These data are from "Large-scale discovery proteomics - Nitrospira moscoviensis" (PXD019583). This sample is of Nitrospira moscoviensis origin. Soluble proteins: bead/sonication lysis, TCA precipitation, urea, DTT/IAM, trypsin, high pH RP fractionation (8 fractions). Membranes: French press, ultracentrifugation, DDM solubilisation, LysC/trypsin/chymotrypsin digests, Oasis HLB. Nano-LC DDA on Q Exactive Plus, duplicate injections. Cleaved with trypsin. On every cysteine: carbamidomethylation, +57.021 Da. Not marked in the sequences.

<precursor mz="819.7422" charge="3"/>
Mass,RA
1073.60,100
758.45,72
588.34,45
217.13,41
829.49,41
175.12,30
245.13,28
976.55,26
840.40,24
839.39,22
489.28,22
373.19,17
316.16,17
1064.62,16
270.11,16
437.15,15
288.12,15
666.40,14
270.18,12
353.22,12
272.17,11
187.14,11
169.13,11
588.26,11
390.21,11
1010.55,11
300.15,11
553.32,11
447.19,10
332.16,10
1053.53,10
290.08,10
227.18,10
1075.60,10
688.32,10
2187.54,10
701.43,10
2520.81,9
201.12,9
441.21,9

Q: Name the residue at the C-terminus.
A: Arginine, symbol R.

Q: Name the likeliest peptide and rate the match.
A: GTEVTAEFCEFLPFAGIVVNTR [99%]

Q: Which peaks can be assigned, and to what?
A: 175.12: y1 | 201.12: int. VT | 217.13: int. PF-CO | 245.13: int. PF | 270.11: b3-H2O | 270.18: int. GIV | 288.12: b3 | 290.08: int. CE | 316.16: int. PFA | 373.19: y3-NH3 | 390.21: y3 | 437.15: int. EFC | 489.28: y4 | 588.34: y5 | 688.32: b7 | 701.43: y6 | 758.45: y7 | 829.49: y8 | 976.55: y9 | 1073.60: y10

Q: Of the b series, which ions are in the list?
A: b3 and b7.

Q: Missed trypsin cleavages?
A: No missed cleavages.

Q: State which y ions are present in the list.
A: y1, y3, y4, y5, y6, y7, y8, y9 and y10.